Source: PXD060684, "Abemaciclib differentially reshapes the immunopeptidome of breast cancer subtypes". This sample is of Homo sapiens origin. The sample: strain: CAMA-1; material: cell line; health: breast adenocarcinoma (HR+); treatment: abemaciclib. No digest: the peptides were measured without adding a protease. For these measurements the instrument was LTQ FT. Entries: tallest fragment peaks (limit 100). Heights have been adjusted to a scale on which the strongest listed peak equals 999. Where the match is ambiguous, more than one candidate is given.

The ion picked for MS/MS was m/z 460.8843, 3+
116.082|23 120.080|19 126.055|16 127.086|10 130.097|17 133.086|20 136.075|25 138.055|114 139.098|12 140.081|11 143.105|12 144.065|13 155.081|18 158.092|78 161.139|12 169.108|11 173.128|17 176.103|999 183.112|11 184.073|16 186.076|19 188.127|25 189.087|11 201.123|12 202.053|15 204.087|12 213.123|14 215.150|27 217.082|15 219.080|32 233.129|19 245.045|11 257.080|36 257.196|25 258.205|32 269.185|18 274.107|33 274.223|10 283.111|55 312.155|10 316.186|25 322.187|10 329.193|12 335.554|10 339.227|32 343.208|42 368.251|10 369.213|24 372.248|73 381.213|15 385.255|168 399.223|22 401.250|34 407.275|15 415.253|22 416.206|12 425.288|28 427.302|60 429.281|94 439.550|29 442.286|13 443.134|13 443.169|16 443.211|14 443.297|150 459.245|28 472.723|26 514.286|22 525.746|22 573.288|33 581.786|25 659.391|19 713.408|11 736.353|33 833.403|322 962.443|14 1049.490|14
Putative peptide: AM[Oxidation]ISEPYNHRF
Chance of being right: 99%
Molecular formula: C61H89N17O18S
Intensity explained: 18%
Bond coverage: 7 of 10
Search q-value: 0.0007
Protein: Epithelial splicing regulatory protein 1 (ESRP1, Q6NXG1)
Residues: 190-200
Neutral mass: 1379.631 Da
Peaks accounted for: [(120.080, "imm. F"), (136.075, "imm. Y"), (155.081, "b2-CH4SO"), (219.080, "b2"), (322.187, "y2"), (439.550, "parent-CH4SO^3"), (459.245, "y3"), (472.723, "y7-H2O^2"), (573.288, "y4"), (581.786, "y9^2"), (736.353, "y5"), (833.403, "y6"), (962.443, "y7")]